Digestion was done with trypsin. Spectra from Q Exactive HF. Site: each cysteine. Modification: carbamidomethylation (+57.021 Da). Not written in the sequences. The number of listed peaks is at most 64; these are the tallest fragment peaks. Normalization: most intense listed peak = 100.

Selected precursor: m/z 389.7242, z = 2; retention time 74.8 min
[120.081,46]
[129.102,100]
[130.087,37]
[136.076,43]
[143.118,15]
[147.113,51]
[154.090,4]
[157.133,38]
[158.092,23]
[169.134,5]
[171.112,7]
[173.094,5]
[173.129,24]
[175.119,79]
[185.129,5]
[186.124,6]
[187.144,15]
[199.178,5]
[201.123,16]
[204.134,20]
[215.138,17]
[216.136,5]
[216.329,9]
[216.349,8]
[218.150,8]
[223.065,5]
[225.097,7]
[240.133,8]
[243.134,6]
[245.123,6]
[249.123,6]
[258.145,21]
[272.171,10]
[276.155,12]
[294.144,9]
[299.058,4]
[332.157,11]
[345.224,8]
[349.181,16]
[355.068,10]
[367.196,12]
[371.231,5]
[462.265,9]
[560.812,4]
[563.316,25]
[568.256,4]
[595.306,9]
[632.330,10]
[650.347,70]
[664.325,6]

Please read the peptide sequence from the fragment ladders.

The precursor at m/z 389.7242 with charge 2+ has a neutral mass of 777.434 Da.

y ladder, starting at 19.018 for water plus a proton, read from the C-terminus:
y1 175.119: +156.101 = R
y3 349.181: +174.062 = maybe S + S
y4 462.265: +113.084 = L/I
y5 563.316: +101.051 = T
y6 650.347: +87.031 = S
Subtract the last y ion from the whole peptide (MH+): 128.09 = K

Combined: KSTL<174.062>R. These steps give only the mass of each gap. Any L could be I.

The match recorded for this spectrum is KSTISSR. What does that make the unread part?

174.062 = SS (calculated 174.064)
The whole peptide comes to 777.434 Da, against 777.434 measured.

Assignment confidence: 98%
Annotation: 175.119 (y1), 650.347 (y6), 563.316 (y5), 158.092 (y1-17), 349.181 (y3), 332.157 (y3-17), 632.330 (y6-18), 462.265 (y4), 245.123 (y2-17), 216.136 (b2)